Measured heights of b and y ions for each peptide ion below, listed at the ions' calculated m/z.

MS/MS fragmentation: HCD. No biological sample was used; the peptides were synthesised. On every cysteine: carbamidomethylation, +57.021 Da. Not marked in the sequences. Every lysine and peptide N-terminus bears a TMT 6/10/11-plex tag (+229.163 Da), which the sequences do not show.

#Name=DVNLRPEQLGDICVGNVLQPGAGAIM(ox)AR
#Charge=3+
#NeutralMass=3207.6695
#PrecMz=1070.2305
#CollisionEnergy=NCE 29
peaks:
175.12 ... 10 (y1+),
246.16 ... 3 (y2+),
345.20 ... 15 (b1+),
393.19 ... 3 (y3+),
414.25 ... 8 (b5++),
430.23 ... 8 (y9++),
444.27 ... 5 (b2+),
527.30 ... 8 (b7++),
558.31 ... 5 (b3+),
634.33 ... 8 (y6+),
676.38 ... 5 (b10++),
733.89 ... 100 (b11++),
735.40 ... 8 (y15++),
762.39 ... 8 (y8+),
790.44 ... 15 (b12++),
827.49 ... 5 (b5+),
859.45 ... 92 (y9+),
870.45 ... 33 (b13++),
871.96 ... 5 (y17++),
919.99 ... 23 (b14++),
948.50 ... 21 (b15++),
987.50 ... 26 (y10+),
1005.52 ... 62 (b16++),
1053.59 ... 8 (b7+),
1055.05 ... 46 (b17++),
1100.59 ... 23 (y11+),
1111.59 ... 33 (b18++),
1175.62 ... 44 (b19++),
1199.66 ... 5 (y12+),
1294.73 ... 3 (b9+),
1313.70 ... 5 (y13+),
1351.75 ... 5 (b10+),
1370.72 ... 13 (y14+),
1466.78 ... 10 (b11+),
1579.86 ... 5 (b12+),
1742.90 ... 5 (y17+)

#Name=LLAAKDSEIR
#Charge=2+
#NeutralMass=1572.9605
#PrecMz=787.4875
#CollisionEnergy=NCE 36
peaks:
175.12 ... 46 (y1+),
288.20 ... 81 (y2+),
343.25 ... 53 (b1+),
417.25 ... 3 (y3+),
456.34 ... 30 (b2+),
478.34 ... 1 (b5++),
504.28 ... 100 (y4+),
524.30 ... 2 (y7++),
527.38 ... 20 (b3+),
535.85 ... 16 (b6++),
559.82 ... 5 (y8++),
579.37 ... 1 (b7++),
598.41 ... 9 (b4+),
616.36 ... 14 (y9++),
619.30 ... 7 (y5+),
643.89 ... 20 (b8++),
700.43 ... 14 (b9++),
955.67 ... 4 (b5+),
976.56 ... 4 (y6+),
1047.60 ... 10 (y7+),
1070.70 ... 37 (b6+),
1118.64 ... 20 (y8+),
1157.73 ... 3 (b7+),
1231.72 ... 21 (y9+),
1286.77 ... 17 (b8+),
1399.86 ... 10 (b9+)

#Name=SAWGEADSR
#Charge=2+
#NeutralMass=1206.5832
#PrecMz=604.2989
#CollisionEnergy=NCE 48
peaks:
175.12 ... 22 (y1+),
262.15 ... 100 (y2+),
317.20 ... 21 (b1+),
377.18 ... 2 (y3+),
388.24 ... 20 (b2+),
448.22 ... 3 (y4+),
574.32 ... 6 (b3+),
631.34 ... 8 (b4+),
634.28 ... 2 (y6+),
760.38 ... 6 (b5+),
820.36 ... 1 (y7+),
946.45 ... 1 (b7+)

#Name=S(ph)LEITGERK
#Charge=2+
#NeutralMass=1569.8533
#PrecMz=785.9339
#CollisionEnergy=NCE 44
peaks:
376.28 ... 100 (y1+),
397.17 ... 9 (b1+),
466.79 ... 4 (y6++),
532.38 ... 24 (y2+),
587.85 ... 4 (y8++),
639.30 ... 3 (b3+),
718.44 ... 9 (y4+),
819.49 ... 11 (y5+),
932.57 ... 13 (y6+),
1061.62 ... 5 (y7+),
1174.70 ... 5 (y8+)

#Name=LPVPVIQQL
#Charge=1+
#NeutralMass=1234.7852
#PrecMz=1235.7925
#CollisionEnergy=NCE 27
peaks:
260.16 ... 2 (y2+),
343.25 ... 35 (b1+),
388.22 ... 4 (y3+),
440.31 ... 5 (b2+),
501.30 ... 4 (y4+),
539.38 ... 100 (b3+),
636.43 ... 2 (b4+),
697.42 ... 66 (y6+),
735.50 ... 46 (b5+),
796.49 ... 1 (y7+),
848.58 ... 50 (b6+),
893.55 ... 73 (y8+),
976.64 ... 30 (b7+),
1104.70 ... 29 (b8+)

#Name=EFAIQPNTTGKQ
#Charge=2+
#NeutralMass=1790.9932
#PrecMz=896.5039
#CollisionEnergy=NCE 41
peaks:
359.21 ... 55 (b1+),
504.33 ... 8 (y2+),
506.28 ... 64 (b2+),
561.36 ... 17 (y3+),
577.32 ... 100 (b3+),
662.40 ... 24 (y4+),
690.40 ... 38 (b4+),
763.45 ... 9 (y5+),
818.46 ... 24 (b5+),
877.49 ... 6 (y6+),
974.55 ... 34 (y7+),
1029.56 ... 2 (b7+),
1102.61 ... 3 (y8+),
1215.69 ... 1 (y9+)

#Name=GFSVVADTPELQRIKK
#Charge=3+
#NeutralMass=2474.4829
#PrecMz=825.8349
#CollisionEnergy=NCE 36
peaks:
287.19 ... 28 (b1+),
376.28 ... 27 (y1+),
434.26 ... 20 (b2+),
501.86 ... 4 (y4++),
521.29 ... 40 (b3+),
620.36 ... 47 (b4+),
622.43 ... 28 (y6++),
719.43 ... 26 (b5+),
733.53 ... 10 (y2+),
735.48 ... 15 (y8++),
786.01 ... 100 (y9++),
790.47 ... 14 (b6+),
815.44 ... 5 (b13++),
843.52 ... 4 (y10++),
846.62 ... 9 (y3+),
879.04 ... 11 (y11++),
905.49 ... 56 (b7+),
928.57 ... 12 (y12++),
978.11 ... 9 (y13++),
1006.54 ... 5 (b8+),
1021.62 ... 9 (y14++),
1050.61 ... 4 (b15++),
1095.16 ... 4 (y15++),
1571.00 ... 5 (y9+)

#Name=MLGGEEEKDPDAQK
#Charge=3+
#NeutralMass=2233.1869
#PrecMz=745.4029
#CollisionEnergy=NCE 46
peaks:
361.21 ... 100 (b1+),
376.28 ... 56 (y1+),
474.29 ... 29 (b2+),
504.33 ... 19 (y2+),
531.32 ... 19 (b3+),
575.37 ... 57 (y3+),
588.34 ... 16 (b4+),
666.87 ... 2 (b8++),
690.40 ... 11 (y4+),
717.38 ... 23 (b5+),
724.38 ... 8 (b9++),
787.45 ... 47 (y5+),
830.42 ... 3 (b11++),
846.42 ... 17 (b6+),
902.48 ... 6 (y6+),
975.47 ... 13 (b7+)